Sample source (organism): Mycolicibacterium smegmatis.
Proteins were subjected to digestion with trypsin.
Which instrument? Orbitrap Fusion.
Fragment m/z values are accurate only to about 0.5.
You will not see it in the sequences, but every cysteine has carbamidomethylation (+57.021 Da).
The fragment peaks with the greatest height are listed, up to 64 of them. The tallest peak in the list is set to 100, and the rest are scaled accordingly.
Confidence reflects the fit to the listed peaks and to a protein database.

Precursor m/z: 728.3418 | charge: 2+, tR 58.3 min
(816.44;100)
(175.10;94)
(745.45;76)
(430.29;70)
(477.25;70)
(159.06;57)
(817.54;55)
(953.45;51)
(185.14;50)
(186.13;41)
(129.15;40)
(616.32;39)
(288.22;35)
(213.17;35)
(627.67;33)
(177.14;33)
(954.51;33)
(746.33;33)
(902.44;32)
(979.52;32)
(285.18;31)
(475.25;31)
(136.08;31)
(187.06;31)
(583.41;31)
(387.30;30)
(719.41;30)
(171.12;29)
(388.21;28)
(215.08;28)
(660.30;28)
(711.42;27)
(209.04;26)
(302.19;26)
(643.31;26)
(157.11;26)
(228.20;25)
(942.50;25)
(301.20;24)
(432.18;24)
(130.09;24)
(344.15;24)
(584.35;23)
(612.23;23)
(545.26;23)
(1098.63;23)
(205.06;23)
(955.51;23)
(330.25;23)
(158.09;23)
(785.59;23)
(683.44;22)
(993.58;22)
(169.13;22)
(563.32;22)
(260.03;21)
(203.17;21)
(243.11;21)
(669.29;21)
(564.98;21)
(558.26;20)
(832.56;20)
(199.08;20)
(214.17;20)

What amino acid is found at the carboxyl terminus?
Residue: arginine (R).

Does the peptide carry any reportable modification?
No modifications to list.

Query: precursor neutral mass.
1454.669 Da [(m/z − 1.00728) × 2].

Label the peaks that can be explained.
y(2)	288.22
y(4)	430.29
y(5)	616.32
y(6)	745.45
y(7)	816.44
y(8)	953.45
y(8)^2	477.25
b(2)	203.17
b(3)	260.03
b(7)	711.42
y(1)-18	157.11
b(2)-18	185.14
a(6)	612.23
y(1) or a(2)	175.10
parent-18^2	719.41
imm(W)	159.06
y(6)+i	746.33
y(7)+i	817.54
y(8)+i	954.51

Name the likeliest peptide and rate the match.
1. SDGGWHAEWAALR, probability 99%

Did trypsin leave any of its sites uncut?
None.

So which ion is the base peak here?
The annotation at m/z 816.44 is y(7), which stands for the last 7 residues (AEWAALR), charge 1+.